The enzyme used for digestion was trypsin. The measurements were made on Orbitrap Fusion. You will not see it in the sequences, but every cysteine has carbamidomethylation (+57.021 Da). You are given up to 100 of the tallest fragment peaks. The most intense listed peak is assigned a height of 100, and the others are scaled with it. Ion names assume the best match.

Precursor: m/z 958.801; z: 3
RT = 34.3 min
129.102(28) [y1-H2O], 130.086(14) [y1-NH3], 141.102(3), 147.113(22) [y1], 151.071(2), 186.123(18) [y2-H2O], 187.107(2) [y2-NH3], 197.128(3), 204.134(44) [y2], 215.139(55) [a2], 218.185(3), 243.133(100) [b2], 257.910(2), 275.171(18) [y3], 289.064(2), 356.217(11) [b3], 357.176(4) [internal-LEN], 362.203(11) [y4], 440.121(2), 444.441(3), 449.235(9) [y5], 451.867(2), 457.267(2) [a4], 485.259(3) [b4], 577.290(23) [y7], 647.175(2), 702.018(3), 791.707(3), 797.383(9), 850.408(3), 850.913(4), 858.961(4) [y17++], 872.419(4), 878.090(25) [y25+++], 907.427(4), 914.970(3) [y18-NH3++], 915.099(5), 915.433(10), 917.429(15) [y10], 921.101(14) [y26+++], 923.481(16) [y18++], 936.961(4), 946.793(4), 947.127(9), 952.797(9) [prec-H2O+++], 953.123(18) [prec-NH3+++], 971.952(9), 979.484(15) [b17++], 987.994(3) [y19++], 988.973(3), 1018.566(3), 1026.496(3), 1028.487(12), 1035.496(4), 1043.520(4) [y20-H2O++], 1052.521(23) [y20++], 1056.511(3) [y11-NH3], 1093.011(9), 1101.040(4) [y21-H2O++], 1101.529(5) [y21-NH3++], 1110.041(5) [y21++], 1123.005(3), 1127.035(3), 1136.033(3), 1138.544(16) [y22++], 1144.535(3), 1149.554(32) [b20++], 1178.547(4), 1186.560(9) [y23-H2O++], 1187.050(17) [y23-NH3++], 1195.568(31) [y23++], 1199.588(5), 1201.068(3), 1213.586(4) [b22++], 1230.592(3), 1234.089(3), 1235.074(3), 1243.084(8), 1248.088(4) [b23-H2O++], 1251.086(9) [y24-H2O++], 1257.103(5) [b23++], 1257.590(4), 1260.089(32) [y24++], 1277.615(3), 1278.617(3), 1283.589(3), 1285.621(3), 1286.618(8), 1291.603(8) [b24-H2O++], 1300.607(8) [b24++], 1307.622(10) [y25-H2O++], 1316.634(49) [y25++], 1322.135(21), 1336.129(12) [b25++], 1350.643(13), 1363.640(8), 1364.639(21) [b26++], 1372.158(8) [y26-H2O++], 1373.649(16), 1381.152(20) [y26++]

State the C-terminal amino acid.
Lysine, K.

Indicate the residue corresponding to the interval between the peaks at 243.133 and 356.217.
Gap 113.084: leucine or isoleucine (L/I), residue mass 113.084.

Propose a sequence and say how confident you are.
IELENGDEEERFAAVVRPQDGASSAGK - 0.99